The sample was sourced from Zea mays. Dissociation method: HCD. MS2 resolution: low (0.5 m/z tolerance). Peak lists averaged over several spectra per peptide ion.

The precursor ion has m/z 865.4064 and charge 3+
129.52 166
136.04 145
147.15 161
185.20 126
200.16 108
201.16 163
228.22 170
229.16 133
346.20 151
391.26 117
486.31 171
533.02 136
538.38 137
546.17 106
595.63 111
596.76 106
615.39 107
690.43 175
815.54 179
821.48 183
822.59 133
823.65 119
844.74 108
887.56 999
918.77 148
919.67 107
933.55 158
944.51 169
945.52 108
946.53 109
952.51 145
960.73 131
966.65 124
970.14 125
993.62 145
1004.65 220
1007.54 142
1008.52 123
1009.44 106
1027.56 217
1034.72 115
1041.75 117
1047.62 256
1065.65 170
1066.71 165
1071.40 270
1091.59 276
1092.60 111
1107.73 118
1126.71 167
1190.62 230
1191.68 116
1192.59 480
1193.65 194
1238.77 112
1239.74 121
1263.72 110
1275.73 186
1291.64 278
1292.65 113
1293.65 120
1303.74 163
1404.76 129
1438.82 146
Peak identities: {"y1 +K": 147.15, "y4 +HAM": 486.31, "y5 +E": 615.39, "y7 +SL": 815.54, "y8 +E": 944.51, "y9 +M[Oxidation]": 1091.59, "y10 +V": 1190.62, "y11 +L": 1303.74, "y17^2": 887.56, "b6": 690.43, "b7 +M": 821.48, "b9 +GE": 1007.54, "b10^2 +G": 533.02, "b12 +AG": 1192.59, "b13 +V": 1291.64, "b14 +L": 1404.76, "y8+i": 945.52, "y9+i": 1092.60, "y10+i": 1191.68, "b12+i": 1193.65, "b13+i": 1292.65}
Top candidate: DRDGFVMGEGAGVLVM[Oxidation]ESLEHAMK, 99%
Share of listed intensity explained: 43%; Cleavages seen: 13 of 23